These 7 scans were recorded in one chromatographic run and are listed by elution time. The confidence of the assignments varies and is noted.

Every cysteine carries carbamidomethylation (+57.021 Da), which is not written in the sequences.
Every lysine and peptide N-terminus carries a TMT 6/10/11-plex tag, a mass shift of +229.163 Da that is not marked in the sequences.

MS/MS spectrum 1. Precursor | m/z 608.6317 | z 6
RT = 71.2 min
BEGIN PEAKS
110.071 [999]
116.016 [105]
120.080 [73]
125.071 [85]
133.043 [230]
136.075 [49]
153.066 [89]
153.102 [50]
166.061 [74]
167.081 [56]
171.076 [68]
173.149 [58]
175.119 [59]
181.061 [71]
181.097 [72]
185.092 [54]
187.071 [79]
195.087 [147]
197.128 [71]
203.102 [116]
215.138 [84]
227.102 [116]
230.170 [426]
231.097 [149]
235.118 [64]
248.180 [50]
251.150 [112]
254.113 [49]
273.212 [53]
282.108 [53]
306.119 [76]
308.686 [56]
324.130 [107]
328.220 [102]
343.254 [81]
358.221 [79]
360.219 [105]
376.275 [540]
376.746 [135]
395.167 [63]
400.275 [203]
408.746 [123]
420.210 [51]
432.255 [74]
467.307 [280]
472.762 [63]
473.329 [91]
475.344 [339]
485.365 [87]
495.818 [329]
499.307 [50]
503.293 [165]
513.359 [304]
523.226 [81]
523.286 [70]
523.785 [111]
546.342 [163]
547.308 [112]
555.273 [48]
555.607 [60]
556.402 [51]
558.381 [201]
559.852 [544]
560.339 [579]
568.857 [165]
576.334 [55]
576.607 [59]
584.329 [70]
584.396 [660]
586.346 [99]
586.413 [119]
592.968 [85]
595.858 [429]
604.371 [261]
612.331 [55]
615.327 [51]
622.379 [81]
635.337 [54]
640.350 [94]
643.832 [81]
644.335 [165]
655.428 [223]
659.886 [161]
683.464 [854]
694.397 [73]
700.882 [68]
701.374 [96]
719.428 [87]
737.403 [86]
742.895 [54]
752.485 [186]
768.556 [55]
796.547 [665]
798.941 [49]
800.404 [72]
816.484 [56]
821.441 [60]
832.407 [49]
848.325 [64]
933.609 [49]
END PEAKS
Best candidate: LGLAVIHGEAQCTELDM[Oxidation]DDGRHS[Phospho]PPM[Oxidation]VK - toss-up; LGLAVIHGEAQCT[Phospho]ELDM[Oxidation]DDGRHSPPM[Oxidation]VK - long shot
From protein: Phosphoribosyl pyrophosphate synthase-associated protein 1 (PRPSAP1, Q14558)
Taxon: Homo sapiens
Observed mass: 3645.747 Da
Peaks accounted for (best match): 376.275 -> y(1); 475.344 -> y(2); 622.379 -> y(3); 719.428 -> y(4); 360.219 -> y(4)++; 816.484 -> y(5); 408.746 -> y(5)++; 343.254 -> b(1); 400.275 -> b(2); 513.359 -> b(3); 584.396 -> b(4); 683.464 -> b(5); 796.547 -> b(6); 933.609 -> b(7); 467.307 -> b(7)++; 495.818 -> b(8)++; 560.339 -> b(9)++; 595.858 -> b(10)++; 659.886 -> b(11)++; 558.381 -> y(3)-CH4SO; 604.371 -> y(3)-H2O; 328.220 -> y(4)-CH4SO++; 752.485 -> y(5)-CH4SO; 376.746 -> y(5)-CH4SO++; 485.365 -> a(3); 556.402 -> a(4); 768.556 -> a(6); 187.071 -> internal GE; 195.087 -> internal HG; 203.102 -> internal TE-CO; 231.097 -> internal TE; 251.150 -> internal IH; 306.119 -> internal HGE-H2O; 324.130 -> internal HGE; 395.167 -> internal HGEA; 110.071 -> H immonium; 133.043 -> C(cam) immonium; 230.170 -> cleaved tag

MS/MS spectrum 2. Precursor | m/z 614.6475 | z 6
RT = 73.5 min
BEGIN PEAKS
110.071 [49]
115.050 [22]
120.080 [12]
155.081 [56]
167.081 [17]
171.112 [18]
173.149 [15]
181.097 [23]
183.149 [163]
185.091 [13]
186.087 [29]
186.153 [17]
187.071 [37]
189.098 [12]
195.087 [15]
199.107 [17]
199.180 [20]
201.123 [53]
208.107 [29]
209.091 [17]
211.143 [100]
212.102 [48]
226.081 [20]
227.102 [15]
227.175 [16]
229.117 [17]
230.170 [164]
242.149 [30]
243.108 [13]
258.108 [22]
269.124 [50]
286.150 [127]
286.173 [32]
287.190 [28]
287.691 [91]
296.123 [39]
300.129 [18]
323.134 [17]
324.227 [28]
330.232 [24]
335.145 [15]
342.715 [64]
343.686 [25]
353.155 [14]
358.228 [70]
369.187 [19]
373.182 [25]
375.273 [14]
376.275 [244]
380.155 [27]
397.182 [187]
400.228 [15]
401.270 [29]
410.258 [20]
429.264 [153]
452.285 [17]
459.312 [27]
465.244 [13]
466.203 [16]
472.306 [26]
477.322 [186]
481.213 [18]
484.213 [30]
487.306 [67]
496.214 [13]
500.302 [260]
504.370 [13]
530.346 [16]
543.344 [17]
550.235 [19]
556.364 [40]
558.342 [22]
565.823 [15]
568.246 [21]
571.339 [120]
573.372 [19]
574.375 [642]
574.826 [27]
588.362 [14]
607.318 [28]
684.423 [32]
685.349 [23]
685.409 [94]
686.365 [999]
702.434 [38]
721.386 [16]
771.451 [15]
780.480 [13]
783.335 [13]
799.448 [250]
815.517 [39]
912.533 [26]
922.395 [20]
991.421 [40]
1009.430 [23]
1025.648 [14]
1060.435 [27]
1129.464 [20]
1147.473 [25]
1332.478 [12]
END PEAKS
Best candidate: GAAAADLLSSSPESQHGGTQS[Phospho]PGGGQPLLQPTK - long shot; GAAAADLLSSS[Phospho]PESQHGGTQSPGGGQPLLQPTK - long shot; GAAAADLLS[Phospho]SSPESQHGGTQSPGGGQPLLQPTK - long shot; GAAAADLLSS[Phospho]SPESQHGGTQSPGGGQPLLQPTK - long shot
Observed mass: 3681.841 Da
Peaks accounted for (best match): 376.275 -> y(1); 477.322 -> y(2); 574.375 -> y(3); 287.691 -> y(3)++; 702.434 -> y(4); 815.517 -> y(5); 1025.648 -> y(7); 287.190 -> b(1); 358.228 -> b(2); 429.264 -> b(3); 500.302 -> b(4); 571.339 -> b(5); 686.365 -> b(6); 799.448 -> b(7); 912.533 -> b(8); 459.312 -> y(2)-H2O; 556.364 -> y(3)-H2O; 684.423 -> y(4)-H2O; 685.409 -> y(4)-NH3; 342.715 -> y(4)-H2O++; 330.232 -> a(2); 401.270 -> a(3); 472.306 -> a(4); 543.344 -> a(5); 771.451 -> a(7); 115.050 -> internal GG; 155.081 -> internal PG; 167.081 -> internal SP-H2O; 171.112 -> internal PT-CO; 181.097 -> internal PT-H2O; 183.149 -> internal PL-CO; 185.091 -> internal SP; 186.087 -> internal GQ; 187.071 -> internal AD; 195.087 -> internal HG; 199.107 -> internal PT; 199.180 -> internal LL-CO; 201.123 -> internal LS; 209.091 -> internal PE-H2O; 211.143 -> internal PL; 212.102 -> internal PGG; 227.102 -> internal PE; 227.175 -> internal LL; 229.117 -> internal DL; 242.149 -> internal LQ; 243.108 -> internal GGQ; 258.108 -> internal AAD; 269.124 -> internal PGGG; 300.129 -> internal GGGQ; 324.227 -> internal PLL; 335.145 -> internal SQH-H2O; 353.155 -> internal SQH; 397.182 -> internal PGGGQ; 452.285 -> internal QPLL; 110.071 -> H immonium; 230.170 -> cleaved tag

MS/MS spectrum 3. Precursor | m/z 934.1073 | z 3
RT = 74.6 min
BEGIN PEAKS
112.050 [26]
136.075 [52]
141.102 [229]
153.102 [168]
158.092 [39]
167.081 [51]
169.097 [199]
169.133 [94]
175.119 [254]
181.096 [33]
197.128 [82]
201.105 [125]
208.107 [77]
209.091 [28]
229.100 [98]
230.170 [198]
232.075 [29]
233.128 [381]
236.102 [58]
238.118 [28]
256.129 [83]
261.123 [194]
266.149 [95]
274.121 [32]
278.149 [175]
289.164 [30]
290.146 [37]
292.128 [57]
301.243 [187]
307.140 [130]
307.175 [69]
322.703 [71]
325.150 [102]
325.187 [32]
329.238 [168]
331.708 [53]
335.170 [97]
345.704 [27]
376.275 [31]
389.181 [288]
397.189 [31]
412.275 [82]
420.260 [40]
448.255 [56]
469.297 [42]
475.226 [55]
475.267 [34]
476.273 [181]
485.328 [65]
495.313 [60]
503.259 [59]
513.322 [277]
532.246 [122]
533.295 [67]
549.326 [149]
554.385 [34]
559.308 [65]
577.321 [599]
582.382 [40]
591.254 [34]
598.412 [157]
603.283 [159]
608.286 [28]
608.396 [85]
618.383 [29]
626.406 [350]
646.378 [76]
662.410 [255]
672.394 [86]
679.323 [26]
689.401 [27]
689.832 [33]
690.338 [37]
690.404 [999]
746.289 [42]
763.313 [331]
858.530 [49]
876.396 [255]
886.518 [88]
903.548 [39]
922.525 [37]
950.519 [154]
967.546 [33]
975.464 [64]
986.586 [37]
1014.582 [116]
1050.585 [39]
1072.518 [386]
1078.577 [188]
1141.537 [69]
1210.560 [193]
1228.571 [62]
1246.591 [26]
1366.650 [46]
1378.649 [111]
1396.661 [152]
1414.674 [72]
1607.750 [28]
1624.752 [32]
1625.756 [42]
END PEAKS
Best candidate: VM[Oxidation]TIPYQPMPASS[Phospho]PVICAGGQDR - very likely
Modifications: oxidation on M2 and phosphorylation on S13
Matched intensity: 73%
From protein: Poly(rC)-binding protein 1 (PCBP1, Q15365)
Taxon: Homo sapiens
Observed mass: 2799.300 Da
Peaks accounted for: 175.119 -> y(1); 290.146 -> y(2); 475.226 -> y(4); 238.118 -> y(4)++; 532.246 -> y(5); 603.283 -> y(6); 763.313 -> y(7); 876.396 -> y(8); 975.464 -> y(9); 1072.518 -> y(10); 329.238 -> b(1); 476.273 -> b(2); 577.321 -> b(3); 690.404 -> b(4); 950.519 -> b(6); 1078.577 -> b(7); 158.092 -> y(1)-NH3; 746.289 -> y(7)-NH3; 1141.537 -> y(11)-H3PO4; 1228.571 -> y(12)-H3PO4; 1396.661 -> y(14)-H3PO4; 1624.752 -> y(16)-H3PO4; 412.275 -> b(2)-CH4SO; 513.322 -> b(3)-CH4SO; 559.308 -> b(3)-H2O; 626.406 -> b(4)-CH4SO; 672.394 -> b(4)-H2O; 886.518 -> b(6)-CH4SO; 1014.582 -> b(7)-CH4SO; 301.243 -> a(1); 549.326 -> a(3); 662.410 -> a(4); 922.525 -> a(6); 1050.585 -> a(7); 141.102 -> internal PA-CO; 169.097 -> internal PA; 169.133 -> internal PV-CO; 197.128 -> internal PV; 201.105 -> internal PM-CO; 229.100 -> internal PM; 232.075 -> internal CA; 233.128 -> internal PY-CO; 256.129 -> internal PAS; 261.123 -> internal PY; 274.121 -> internal IC; 292.128 -> internal YQ; 389.181 -> internal PYQ; 397.189 -> internal PMPA; 136.075 -> Y immonium; 230.170 -> cleaved tag; 1625.756 -> y(16)-H3PO4 M+1

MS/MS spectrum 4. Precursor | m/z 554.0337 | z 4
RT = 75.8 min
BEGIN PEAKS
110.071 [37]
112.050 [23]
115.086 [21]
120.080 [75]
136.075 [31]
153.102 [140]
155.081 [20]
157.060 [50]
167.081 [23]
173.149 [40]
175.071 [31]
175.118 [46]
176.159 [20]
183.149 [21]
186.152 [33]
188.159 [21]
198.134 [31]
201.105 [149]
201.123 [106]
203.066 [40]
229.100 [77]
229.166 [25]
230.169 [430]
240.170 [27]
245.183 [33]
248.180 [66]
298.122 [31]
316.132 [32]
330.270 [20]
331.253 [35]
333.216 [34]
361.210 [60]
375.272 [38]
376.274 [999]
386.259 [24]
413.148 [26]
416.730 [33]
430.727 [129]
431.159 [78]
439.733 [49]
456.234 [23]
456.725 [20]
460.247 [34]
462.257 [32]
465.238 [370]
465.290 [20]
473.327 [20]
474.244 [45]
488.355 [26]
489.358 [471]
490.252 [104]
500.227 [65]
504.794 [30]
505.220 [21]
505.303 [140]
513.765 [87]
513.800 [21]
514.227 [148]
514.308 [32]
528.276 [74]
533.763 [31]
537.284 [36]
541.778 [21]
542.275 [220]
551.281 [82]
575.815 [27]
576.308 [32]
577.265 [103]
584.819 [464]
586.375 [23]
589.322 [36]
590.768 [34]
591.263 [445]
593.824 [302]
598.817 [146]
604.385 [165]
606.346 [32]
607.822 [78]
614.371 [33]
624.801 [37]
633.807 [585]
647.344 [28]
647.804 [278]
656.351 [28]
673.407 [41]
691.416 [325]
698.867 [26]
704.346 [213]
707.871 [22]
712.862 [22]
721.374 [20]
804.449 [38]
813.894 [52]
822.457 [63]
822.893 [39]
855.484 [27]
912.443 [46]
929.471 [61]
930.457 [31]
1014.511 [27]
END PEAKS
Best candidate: MEVDRS[Phospho]PGLPMSDLK - near certain
Modifications: phosphorylation on S6
Matched intensity: 57%
From protein: Myosin phosphatase Rho-interacting protein (MPRIP, Q6WCQ1)
Taxon: Homo sapiens
Observed mass: 2212.106 Da
Peaks accounted for: 376.274 -> y(1); 489.358 -> y(2); 245.183 -> y(2)++; 604.385 -> y(3); 691.416 -> y(4); 822.457 -> y(5); 361.210 -> b(1); 490.252 -> b(2); 589.322 -> b(3); 704.346 -> b(4); 430.727 -> b(5)++; 514.227 -> b(6)++; 591.263 -> b(8)++; 647.804 -> b(9)++; 586.375 -> y(3)-H2O; 673.407 -> y(4)-H2O; 804.449 -> y(5)-H2O; 929.471 -> b(6)-H3PO4; 465.238 -> b(6)-H3PO4++; 505.220 -> b(6)-H2O++; 513.765 -> b(7)-H3PO4++; 598.817 -> b(9)-H3PO4++; 647.344 -> b(10)-H3PO4++; 712.862 -> b(11)-H3PO4++; 813.894 -> b(13)-H3PO4++; 333.216 -> a(1); 462.257 -> a(2); 155.081 -> internal PG; 175.071 -> internal SD-CO; 201.105 -> internal PM-CO; 203.066 -> internal SD; 229.100 -> internal PM; 298.122 -> internal PMS-H2O; 316.132 -> internal PMS; 431.159 -> internal PMSD; 230.169 -> cleaved tag

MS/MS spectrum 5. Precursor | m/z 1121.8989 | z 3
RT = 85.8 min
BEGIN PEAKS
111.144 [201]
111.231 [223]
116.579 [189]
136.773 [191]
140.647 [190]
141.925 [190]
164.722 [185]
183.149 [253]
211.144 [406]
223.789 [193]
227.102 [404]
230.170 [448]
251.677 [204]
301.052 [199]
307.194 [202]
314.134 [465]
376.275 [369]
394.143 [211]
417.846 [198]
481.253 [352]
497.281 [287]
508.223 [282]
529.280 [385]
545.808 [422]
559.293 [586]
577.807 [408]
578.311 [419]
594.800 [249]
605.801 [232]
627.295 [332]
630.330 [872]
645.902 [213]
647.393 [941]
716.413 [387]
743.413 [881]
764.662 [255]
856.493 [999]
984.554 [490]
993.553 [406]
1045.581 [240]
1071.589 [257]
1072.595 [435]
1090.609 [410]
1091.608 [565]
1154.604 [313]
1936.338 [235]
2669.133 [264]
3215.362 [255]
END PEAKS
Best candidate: EAEALLQSM[Oxidation]GLTPESPIVPPPM[Oxidation]S[Phospho]PSSK - very likely
Modifications: oxidation on M9, oxidation on M22 and phosphorylation on S23
Matched intensity: 48%
From protein: Isoform 2B of Cytoplasmic dynein 1 intermediate chain 2 (DYNC1I2, Q13409-2)
Taxon: Homo sapiens
Observed mass: 3362.675 Da
Peaks accounted for: 376.275 -> y(1); 647.393 -> y(4); 559.293 -> b(3); 630.330 -> b(4); 743.413 -> b(5); 856.493 -> b(6); 984.554 -> b(7); 1071.589 -> b(8); 716.413 -> y(5)-H3PO4; 529.280 -> y(8)-H3PO4++; 1154.604 -> y(9)-H3PO4; 577.807 -> y(9)-H3PO4++; 314.134 -> internal PES; 230.170 -> cleaved tag; 578.311 -> y(9)-H3PO4++ M+1

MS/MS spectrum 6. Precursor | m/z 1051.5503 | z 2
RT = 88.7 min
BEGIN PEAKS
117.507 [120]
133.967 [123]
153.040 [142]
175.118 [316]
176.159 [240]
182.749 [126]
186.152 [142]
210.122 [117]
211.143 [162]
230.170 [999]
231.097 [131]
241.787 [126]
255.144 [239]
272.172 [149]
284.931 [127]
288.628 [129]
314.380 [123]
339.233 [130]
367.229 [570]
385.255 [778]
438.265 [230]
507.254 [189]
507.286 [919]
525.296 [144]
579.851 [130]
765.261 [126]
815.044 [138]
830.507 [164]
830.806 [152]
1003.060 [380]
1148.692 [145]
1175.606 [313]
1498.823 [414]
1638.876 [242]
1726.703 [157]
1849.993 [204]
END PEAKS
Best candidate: HAS[Phospho]PILPITEFSDIPR - long shot; HASPILPITEFS[Phospho]DIPR - long shot; HASPILPIT[Phospho]EFSDIPR - long shot
From protein: Lamina-associated polypeptide 2, isoforms beta/gamma (TMPO, P42167)
Taxon: Homo sapiens
Observed mass: 2101.086 Da
Peaks accounted for (best match): 175.118 -> y(1); 272.172 -> y(2); 385.255 -> y(3); 367.229 -> b(1); 438.265 -> b(2); 255.144 -> y(2)-NH3; 507.286 -> b(3)-H3PO4; 830.507 -> b(6)-H3PO4; 339.233 -> a(1); 230.170 -> cleaved tag

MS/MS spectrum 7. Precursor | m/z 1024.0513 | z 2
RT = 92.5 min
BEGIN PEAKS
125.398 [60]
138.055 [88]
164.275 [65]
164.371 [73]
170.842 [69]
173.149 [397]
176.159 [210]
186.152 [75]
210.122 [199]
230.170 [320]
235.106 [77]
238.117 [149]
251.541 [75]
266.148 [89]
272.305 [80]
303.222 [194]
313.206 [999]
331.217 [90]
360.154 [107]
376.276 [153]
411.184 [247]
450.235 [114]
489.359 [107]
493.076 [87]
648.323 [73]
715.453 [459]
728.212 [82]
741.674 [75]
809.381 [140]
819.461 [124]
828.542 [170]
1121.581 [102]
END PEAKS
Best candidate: T[Phospho]PPAPSPFDLPELK - very likely; TPPAPS[Phospho]PFDLPELK - long shot
Modifications: phosphorylation on T1
Matched intensity: 35%
From protein: Chromosome-associated kinesin KIF4A (KIF4A, O95239)
Taxon: Homo sapiens
Observed mass: 2046.088 Da
Peaks accounted for (best match): 376.276 -> y(1); 489.359 -> y(2); 715.453 -> y(4); 828.542 -> y(5); 411.184 -> b(1); 1121.581 -> b(9)-H3PO4; 266.148 -> internal PPA; 360.154 -> internal PFD; 450.235 -> internal PPAPS; 230.170 -> cleaved tag

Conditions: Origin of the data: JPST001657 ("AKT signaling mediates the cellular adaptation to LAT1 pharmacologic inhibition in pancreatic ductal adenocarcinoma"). Sampled organism(s): Homo sapiens. The study asks how pancreatic cancer cells adapt to pharmacologic inhibition of the amino acid transporter LAT1. MIA PaCa-2 cells were treated with the LAT1 inhibitor JPH203, and a second experiment combined it with the AKT inhibitor MK-2206. Each experiment is one TMT-multiplexed set: the phosphoproteomics set was enriched by IMAC and run as several fractions, and the combination set was run as two runs. Proteins were subjected to digestion with trypsin. Analysis was carried out on Q Exactive.